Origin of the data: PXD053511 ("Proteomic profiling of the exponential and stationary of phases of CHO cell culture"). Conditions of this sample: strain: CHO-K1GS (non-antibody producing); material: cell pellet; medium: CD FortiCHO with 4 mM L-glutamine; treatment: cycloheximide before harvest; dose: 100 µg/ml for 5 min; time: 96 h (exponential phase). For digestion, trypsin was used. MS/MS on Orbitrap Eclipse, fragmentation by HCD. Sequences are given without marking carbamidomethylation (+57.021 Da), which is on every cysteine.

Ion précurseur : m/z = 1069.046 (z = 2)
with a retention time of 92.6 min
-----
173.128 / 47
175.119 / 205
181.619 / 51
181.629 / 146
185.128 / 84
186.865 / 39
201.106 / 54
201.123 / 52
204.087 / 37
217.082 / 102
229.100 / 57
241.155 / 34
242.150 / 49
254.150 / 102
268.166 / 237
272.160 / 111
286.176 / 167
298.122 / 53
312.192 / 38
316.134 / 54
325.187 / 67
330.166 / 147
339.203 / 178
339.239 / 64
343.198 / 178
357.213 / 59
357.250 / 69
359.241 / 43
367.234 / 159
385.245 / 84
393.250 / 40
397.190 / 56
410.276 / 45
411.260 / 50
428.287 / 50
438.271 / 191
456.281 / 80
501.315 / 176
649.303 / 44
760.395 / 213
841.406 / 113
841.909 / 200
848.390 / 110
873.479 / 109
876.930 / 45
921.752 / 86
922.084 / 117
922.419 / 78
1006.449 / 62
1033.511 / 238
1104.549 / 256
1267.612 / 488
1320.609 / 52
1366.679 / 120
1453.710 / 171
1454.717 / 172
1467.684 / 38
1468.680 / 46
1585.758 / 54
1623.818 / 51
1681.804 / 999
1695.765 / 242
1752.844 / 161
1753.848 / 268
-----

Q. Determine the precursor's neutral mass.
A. The m/z less the proton mass (1.00728), all multiplied by 2, is 2136.077 Da.

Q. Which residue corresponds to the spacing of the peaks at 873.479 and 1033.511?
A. A gap of 160.032 fits cysteine (C) with carbamidomethylation, residue mass 160.031.

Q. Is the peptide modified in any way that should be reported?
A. Nope.

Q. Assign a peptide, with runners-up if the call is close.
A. LATVAPMSVYACLGSDAAAIR
Est. probability: 99%
Also possible: none

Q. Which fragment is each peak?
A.
ion	m/z
internal-TV-CO	173.128
y1	175.119
b2	185.128
internal-PM-CO	201.106
internal-TV	201.123
internal-PM	229.100
internal-ATV-H2O	254.150
b3-H2O	268.166
internal-ATV	272.160
b3	286.176
internal-PMS-H2O	298.122
internal-PMS	316.134
internal-ATVA	343.198
a4	357.250
y3	359.241
b4-H2O	367.234
b4	385.245
a5	428.287
b5-H2O	438.271
b5	456.281
y5	501.315
internal-PMSVYA	649.303
y8	760.395
y16++	841.406
y16++ M+1	841.909
y9	873.479
y17++	876.930
y10	1033.511
y11	1104.549
y12	1267.612
y13	1366.679
y14	1453.710
y14 M+1	1454.717
y16	1681.804
y17	1752.844
y17 M+1	1753.848
Likely interfering peptide: SEIIPMFSNLASDEQDSVR [z=2] - b2 217.082, b3 330.166, y9 1006.449, y12 1320.609, y15 1695.765